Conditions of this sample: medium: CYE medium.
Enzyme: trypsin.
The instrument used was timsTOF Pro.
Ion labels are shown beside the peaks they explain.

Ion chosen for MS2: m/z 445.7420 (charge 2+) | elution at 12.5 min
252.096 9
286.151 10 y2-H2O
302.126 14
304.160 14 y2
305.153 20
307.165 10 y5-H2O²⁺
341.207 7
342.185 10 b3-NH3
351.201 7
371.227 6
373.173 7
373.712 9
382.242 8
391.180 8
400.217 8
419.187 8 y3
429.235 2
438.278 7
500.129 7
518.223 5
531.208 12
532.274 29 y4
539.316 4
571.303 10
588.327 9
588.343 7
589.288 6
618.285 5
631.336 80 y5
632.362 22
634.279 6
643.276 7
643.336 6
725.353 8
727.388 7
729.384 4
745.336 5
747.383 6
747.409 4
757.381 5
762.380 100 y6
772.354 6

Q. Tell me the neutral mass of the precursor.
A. Evaluating 2 × (m/z − 1.00728) gives 889.469 Da.

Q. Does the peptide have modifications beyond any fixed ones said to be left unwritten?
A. No.

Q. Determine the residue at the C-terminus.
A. It is arginine (R).

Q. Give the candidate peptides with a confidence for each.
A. {"KMVIDER": 0.99}

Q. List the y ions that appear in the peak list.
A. y2, y3, y4, y5 and y6.

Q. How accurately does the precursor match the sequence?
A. Expected m/z 445.7418; deviation +0.3 ppm.

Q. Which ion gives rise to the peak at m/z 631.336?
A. m/z: 631.336 | Ion: y5 | Description: the last 5 residues (VIDER), charge 1+

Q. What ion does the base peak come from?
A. The signal at m/z 762.380 is annotated y6: the last 6 residues (MVIDER), charge 1+.